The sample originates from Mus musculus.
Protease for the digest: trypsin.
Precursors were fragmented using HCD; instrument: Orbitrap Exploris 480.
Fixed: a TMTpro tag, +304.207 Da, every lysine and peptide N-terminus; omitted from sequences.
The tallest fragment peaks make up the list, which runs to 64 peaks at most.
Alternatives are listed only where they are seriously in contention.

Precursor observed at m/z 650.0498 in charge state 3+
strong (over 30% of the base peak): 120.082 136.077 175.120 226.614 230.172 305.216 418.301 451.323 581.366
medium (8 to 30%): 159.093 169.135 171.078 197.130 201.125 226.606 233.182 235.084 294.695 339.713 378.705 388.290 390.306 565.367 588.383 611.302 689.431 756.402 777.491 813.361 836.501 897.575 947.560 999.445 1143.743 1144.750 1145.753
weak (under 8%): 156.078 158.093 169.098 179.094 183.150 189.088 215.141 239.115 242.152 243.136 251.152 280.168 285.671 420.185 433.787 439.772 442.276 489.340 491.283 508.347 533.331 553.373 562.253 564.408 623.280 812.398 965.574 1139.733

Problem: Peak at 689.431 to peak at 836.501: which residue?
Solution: The two peaks differ by 147.070; this matches phenylalanine (F), residue mass 147.068.

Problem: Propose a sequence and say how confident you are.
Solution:
#1 LYPVTSFFTHK (confident, 99%)

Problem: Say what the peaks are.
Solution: imm(F) 120.08; imm(Y) 136.08; internal-PV-CO 169.14; internal-TS-H2O 171.08; internal-TS 189.09; internal-PV 197.13; internal-VT 201.13; internal-TH 239.12; y2++ 294.70; tag ion 305.22; a1 390.31; b1 418.30; y1 451.32; a2 553.37; b2 581.37; y2 588.38; y3 689.43; b4 777.49; y4 836.50; b6-H2O 947.56; b6 965.57